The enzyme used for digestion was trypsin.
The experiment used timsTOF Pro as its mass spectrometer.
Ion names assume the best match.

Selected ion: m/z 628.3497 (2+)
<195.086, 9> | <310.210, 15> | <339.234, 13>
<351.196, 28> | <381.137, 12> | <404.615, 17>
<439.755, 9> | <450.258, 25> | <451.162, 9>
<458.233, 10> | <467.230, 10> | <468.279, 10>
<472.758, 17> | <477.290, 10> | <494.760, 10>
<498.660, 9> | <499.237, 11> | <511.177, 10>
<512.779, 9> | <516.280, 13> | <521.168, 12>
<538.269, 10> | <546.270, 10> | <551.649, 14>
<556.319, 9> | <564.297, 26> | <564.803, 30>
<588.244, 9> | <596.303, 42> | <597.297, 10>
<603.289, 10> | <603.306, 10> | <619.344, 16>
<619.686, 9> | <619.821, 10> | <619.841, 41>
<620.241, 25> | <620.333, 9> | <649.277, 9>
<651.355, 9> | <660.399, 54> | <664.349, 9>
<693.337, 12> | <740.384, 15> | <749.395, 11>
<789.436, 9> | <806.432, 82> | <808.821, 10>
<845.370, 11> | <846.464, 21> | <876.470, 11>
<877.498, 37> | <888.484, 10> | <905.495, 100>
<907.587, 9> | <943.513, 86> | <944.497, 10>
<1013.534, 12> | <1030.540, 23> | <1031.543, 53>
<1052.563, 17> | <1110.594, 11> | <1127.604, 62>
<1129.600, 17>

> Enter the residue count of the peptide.
The peptide has 12 residues.

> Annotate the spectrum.
351.196 y(3), 450.258 y(4), 660.399 y(6), 789.436 y(7), 846.464 y(8), 943.513 y(9), 1030.540 y(10), 1127.604 y(11), 564.297 y(11)^2, 596.303 b(6), 693.337 b(7), 806.432 b(8), 905.495 b(9), 1052.563 b(10), 1013.534 y(10)-NH3, 888.484 b(9)-NH3, 877.498 a(9), 619.344 precursor-H2O^2, 619.841 precursor-NH3^2, 310.210 int(PLV), 564.803 y(11)^2 isotope

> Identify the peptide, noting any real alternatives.
KPSPGEPLVFGK, probability 0.99

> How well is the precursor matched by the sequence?
That is an error of -9.8 ppm, since the calculated m/z is 628.3559.

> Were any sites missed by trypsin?
Count: 0.

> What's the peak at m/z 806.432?
The signal at m/z 806.432 is annotated b(8): the first 8 residues (KPSPGEPL), charge 1+.